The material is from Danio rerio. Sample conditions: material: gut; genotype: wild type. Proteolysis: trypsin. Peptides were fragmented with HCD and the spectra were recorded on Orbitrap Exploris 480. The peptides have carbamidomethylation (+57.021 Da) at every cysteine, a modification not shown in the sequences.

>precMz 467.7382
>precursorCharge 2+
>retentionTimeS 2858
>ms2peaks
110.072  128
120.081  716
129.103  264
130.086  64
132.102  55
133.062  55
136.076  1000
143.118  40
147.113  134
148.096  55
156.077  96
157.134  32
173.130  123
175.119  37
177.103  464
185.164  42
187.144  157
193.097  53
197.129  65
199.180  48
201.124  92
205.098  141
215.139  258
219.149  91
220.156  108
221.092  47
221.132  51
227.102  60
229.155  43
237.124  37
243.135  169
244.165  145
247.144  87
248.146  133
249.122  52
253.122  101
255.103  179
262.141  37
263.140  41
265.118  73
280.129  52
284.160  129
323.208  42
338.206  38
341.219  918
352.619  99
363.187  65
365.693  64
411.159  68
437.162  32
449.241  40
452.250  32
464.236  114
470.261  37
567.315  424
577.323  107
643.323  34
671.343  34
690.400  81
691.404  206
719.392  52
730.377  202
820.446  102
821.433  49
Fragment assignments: 120.08 immonium F; 129.10 y1-H2O; 130.09 y1-NH3; 136.08 immonium Y; 147.11 y1; 177.10 a2; 205.10 b2; 227.10 internal PE; 244.17 y2; 284.16 y5(2+); 323.21 y3-H2O; 341.22 y3; 365.69 y6(2+); 452.25 y4-H2O; 470.26 y4; 567.32 y5; 730.38 y6
Hits:
  GFYPEPPK (prob. 0.99)
Precursor error: +2.4 ppm | Cleavages seen: 6 of 7 | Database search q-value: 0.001 | From protein: Galactocerebrosidase (galc, Q5SNX7) | Residues: 451-458 | Species: Danio rerio | Precursor neutral mass: 933.462 Da | Residues whose order the peaks leave open: G1-F2